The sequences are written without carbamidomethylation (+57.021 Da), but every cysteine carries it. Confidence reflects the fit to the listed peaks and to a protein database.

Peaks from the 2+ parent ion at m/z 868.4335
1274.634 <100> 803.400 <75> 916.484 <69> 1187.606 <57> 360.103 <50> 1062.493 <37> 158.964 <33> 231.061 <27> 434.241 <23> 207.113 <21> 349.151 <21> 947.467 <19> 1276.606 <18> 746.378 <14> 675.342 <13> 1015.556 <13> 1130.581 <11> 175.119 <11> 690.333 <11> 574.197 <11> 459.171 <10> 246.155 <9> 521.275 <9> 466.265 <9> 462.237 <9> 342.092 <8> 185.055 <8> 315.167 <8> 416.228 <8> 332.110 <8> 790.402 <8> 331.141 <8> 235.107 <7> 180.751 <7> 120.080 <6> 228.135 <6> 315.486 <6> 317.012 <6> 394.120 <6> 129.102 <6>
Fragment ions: 175.119 y1 +R, 246.155 y2 +A, 675.342 y6, 746.378 y7 +A, 803.400 y8 +G, 916.484 y9 +L, 1015.556 y10 +V, 1130.581 y11 +D, 1187.606 y12 +G, 1274.634 y13 +S, 235.107 b2 +SF, 349.151 b4 +GG, 462.237 b5 +I, 331.141 b4-H2O, 207.113 a2, 434.241 a5, 228.135 int. GGI, 315.167 int. GGIS, 120.080 F immonium
ID: SFGGISGDVLGASNEVAR
Confidence in the match: 0.99
Formula: C73H118N22O27; Calculated monoisotopic mass: 1734.8537 Da; Mass error: -0.7 ppm; Share of listed intensity explained: 61%; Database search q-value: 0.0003; Protein match: Adenosylcobinamide-GDP ribazoletransferase (cobS, A0A060HNF1); Organism: Nitrososphaera viennensis

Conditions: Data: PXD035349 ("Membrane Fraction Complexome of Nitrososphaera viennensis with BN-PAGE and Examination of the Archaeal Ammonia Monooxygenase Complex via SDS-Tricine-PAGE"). Origin (species): Nitrososphaera viennensis EN76. Sample conditions: strain: EN76; material: membrane fraction; medium: freshwater medium with ammonium chloride and pyruvate; setting: continuous bioreactor culture; extract: n-dodecyl-beta-D-maltoside solubilised membrane proteins, gel bands. Peptides were generated by digestion with trypsin. Data acquired on Q Exactive HF. Multiply charged fragments may be listed at their singly charged m/z, since the data were charge-deconvoluted.